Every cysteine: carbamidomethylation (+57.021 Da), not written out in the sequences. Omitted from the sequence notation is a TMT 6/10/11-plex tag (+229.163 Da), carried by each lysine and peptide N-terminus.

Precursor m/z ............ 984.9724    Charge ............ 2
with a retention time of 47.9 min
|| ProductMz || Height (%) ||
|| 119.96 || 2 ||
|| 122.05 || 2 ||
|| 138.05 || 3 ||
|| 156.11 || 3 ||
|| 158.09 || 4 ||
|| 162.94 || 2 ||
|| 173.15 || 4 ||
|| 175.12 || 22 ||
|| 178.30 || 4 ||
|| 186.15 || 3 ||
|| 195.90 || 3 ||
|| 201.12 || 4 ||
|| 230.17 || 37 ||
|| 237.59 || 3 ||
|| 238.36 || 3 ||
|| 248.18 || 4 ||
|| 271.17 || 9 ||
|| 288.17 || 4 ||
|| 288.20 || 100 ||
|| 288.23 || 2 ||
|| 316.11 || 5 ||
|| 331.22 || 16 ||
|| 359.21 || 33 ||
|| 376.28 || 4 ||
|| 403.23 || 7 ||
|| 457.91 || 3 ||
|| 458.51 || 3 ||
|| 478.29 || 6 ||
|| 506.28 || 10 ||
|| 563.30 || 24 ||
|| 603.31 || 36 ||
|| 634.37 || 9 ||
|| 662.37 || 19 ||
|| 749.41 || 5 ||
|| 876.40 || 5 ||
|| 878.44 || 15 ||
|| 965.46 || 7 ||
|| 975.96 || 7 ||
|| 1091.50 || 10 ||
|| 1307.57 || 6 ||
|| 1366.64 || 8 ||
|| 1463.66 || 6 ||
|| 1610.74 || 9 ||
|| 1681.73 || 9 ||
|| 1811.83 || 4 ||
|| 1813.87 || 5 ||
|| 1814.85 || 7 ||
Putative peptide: EFGVSESQGTDAEDLR
Confidence in the match: confident, 99%
Formula: C79[13C]4H130N21[15N]O33 | Precursor mass error: +1.4 ppm | Cleavages seen: 12 of 15 | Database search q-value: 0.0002 | Organism: Mus musculus | Measured neutral mass: 1967.930 Da | Stretches of unproven order: G9-D11, A12-E13
Annotation:
| m/z | ion |
|---|---|
| 288.20 | y2+ |
| 230.17 | intact tag |
| 603.31 | y5+ |
| 359.21 | b1+ |
| 563.30 | b3+ |
| 175.12 | y1+ |
| 662.37 | b4+ |
| 331.22 | a1+ |
| 878.44 | b6+ |
| 506.28 | b2+ |
| 1091.50 | y10+ |
| 1681.73 | b14+ |
| 634.37 | a4+ |
| 271.17 | y2-NH3+ |
| 1610.74 | y15+ |
| 1366.64 | b11+ |
| 975.96 | parent-H2O++ |
| 965.46 | b7+ |
| 403.23 | y3+ |
| 1463.66 | y14+ |
| 478.29 | a2+ |
| 1307.57 | y12+ |
| 876.40 | y8+ |
| 749.41 | b5+ |
| 316.11 | internal DAE |
| 158.09 | y1-NH3+ |

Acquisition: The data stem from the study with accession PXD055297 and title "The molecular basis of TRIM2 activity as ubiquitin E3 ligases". The study covers Homo sapiens and Mus musculus. Recorded for this sample: method: TMT isobaric labelling, high pH reversed-phase fractionation, nanoLC-MS/MS DDA; fraction: fraction 3. The peptides come from proteins digested with trypsin. MS/MS fragmentation: HCD.